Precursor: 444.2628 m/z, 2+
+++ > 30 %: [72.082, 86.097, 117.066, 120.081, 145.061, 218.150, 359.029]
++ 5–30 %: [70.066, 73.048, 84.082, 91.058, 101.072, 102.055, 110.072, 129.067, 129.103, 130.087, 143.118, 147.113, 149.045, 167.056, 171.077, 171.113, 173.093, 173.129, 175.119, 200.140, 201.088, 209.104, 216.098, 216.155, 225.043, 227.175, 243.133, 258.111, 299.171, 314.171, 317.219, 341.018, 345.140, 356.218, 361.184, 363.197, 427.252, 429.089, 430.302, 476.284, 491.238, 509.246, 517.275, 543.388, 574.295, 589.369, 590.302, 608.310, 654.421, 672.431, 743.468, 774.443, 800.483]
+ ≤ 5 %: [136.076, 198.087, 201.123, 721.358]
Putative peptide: SGAELLVAK
Match confidence: 0.99
Modifications: none; Molecular formula: C39H70N10O13; Precursor error: -1.5 ppm; Bond coverage: 8 of 8; Source protein: Uncharacterized protein (Esi_0135_0027, D7FJN0); Protein's organism: Ectocarpus siliculosus; Observed mass: 886.511 Da
Assignments: immonium V = 72.082, immonium K-NH3 = 84.082, immonium L/I = 86.097, immonium E = 102.055, a2 = 117.066, y1-H2O = 129.103, y1-NH3 = 130.087, b2 = 145.061, y1 = 147.113, b3-H2O = 198.087, y2-H2O = 200.140, y2-NH3 = 201.123, b3 = 216.098, y2 = 218.150, internal GAE = 258.111, internal AEL = 314.171, y3 = 317.219, b4 = 345.140, internal ELL = 356.218, y4 = 430.302, y5 = 543.388, y6-H2O = 654.421, y6 = 672.431, y7 = 743.468, y8 = 800.483
Probably co-isolated: AHGGVSVFGGVGER (3+), giving y1 = 175.119, b2 = 209.104, y3 = 361.184, b6 = 509.246, y5 = 517.275, y6 = 574.295

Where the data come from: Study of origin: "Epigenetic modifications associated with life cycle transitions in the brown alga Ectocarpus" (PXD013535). The sample was taken from Ectocarpus siliculosus. Conditions of this sample: strain: Ec32; material: histones from isolated nuclei; extract: acid-extracted histones, SDS-PAGE gel band, protease digest. The digestion used trypsin. Instrument = Q Exactive HF-X; fragmentation = HCD.